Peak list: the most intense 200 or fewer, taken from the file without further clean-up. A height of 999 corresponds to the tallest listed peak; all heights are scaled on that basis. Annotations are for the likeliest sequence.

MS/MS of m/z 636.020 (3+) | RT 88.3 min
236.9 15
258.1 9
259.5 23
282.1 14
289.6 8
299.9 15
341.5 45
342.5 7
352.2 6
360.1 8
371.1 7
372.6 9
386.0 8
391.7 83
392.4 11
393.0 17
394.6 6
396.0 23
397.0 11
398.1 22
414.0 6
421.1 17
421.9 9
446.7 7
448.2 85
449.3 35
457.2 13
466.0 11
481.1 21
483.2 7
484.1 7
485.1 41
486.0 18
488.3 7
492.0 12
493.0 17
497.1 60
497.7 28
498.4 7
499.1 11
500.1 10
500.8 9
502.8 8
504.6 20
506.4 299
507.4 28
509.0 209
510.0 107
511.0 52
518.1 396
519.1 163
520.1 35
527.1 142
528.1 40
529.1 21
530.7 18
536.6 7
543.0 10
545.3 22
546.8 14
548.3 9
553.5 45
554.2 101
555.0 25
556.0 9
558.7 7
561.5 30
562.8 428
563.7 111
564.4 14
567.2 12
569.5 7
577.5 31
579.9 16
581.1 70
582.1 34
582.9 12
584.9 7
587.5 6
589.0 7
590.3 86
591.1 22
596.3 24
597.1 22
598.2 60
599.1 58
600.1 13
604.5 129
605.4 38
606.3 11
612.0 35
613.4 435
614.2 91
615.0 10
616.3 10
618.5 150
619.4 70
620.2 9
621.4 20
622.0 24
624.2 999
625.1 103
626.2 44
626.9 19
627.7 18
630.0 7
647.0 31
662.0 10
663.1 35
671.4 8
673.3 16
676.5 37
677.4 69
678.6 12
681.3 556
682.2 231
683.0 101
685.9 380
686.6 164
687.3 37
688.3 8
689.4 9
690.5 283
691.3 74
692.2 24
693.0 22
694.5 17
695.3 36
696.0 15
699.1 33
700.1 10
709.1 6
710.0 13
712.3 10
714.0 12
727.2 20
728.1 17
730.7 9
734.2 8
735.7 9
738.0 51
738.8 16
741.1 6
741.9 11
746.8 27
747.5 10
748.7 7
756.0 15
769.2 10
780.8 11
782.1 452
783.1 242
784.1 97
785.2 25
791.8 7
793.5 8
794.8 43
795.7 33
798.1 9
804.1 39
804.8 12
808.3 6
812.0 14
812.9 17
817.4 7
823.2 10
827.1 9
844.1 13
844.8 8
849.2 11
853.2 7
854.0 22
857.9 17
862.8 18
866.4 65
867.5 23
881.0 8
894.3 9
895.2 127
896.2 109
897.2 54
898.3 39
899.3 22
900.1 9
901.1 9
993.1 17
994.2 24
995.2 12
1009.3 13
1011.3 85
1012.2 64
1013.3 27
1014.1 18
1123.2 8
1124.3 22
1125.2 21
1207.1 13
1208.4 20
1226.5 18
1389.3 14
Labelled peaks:
ion	m/z
y6++	391.7
b4-H2O	396.0
y7++	448.2
b10++	506.4
b5-H2O	509.0
y4	518.1
y4 M+1	519.1
b5	527.1
b5 M+1	528.1
b11++	562.8
y10++	590.3
b12-H2O++ or b12-NH3++	604.5
b12++	613.4
y5-H2O	663.1
y5	681.3
y5 M+1	682.2
b13-H2O++	685.9
y12++	690.5
b7	727.2
y13++	746.8
y6	782.1
y6 M+1	783.1
b16++	866.4
y7	895.2
b10	1011.3
b10 M+1	1012.2
Shortlist:
* EAVNISLGNLLTYPFVR	0.99
Mods: none; Theoretical neutral mass: 1905.0360 Da; Intensity explained: 49%; Backbone bonds with an ion: 8 of 16; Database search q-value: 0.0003

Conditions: Proteolysis: trypsin. The experiment used CID for fragmentation. Low-resolution MS/MS; allow 0.5 m/z on fragment masses.